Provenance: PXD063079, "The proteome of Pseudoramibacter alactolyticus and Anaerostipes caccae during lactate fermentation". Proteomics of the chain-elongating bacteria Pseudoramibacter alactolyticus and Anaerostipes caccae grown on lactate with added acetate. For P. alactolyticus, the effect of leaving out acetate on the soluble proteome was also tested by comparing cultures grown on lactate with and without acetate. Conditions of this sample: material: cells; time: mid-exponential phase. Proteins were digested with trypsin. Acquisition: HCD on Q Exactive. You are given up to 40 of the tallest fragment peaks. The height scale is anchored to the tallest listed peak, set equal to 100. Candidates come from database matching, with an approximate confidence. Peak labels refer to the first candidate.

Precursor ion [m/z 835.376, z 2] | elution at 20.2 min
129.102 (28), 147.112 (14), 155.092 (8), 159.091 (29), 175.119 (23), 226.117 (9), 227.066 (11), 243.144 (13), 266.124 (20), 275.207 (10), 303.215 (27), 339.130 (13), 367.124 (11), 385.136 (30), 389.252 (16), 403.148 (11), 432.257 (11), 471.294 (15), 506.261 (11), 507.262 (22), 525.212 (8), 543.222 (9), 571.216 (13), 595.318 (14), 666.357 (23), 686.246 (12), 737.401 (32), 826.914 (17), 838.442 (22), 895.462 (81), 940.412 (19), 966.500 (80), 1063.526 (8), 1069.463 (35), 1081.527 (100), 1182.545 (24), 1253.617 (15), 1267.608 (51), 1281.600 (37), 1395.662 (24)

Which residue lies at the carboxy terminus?
Arginine (R).

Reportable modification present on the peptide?
No, nothing to report.

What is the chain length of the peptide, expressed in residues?
15 residues in total.

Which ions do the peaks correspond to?
159.091 is W immonium, 175.119 is y1, 227.066 is b2-H2O, 303.215 is y2, 385.136 is b4-H2O, 403.148 is b4, 432.257 is y3, 571.216 is b5-H2O, 595.318 is y4, 666.357 is y5, 686.246 is b6-H2O, 737.401 is y6, 838.442 is y7, 895.462 is y8, 966.500 is y9, 1063.526 is y10-H2O, 1081.527 is y10, 1267.608 is y11

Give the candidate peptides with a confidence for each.
EDGTWDAGTAAYEKR
ID confidence: confident

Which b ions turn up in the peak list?
b4.

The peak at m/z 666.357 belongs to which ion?
m/z: 666.357 | Ion: y5 | Description: the last 5 residues (AYEKR), charge 1+

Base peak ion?
The peak at m/z 1081.527 is assigned to y10, which represents the last 10 residues (DAGTAAYEKR), charge 1+.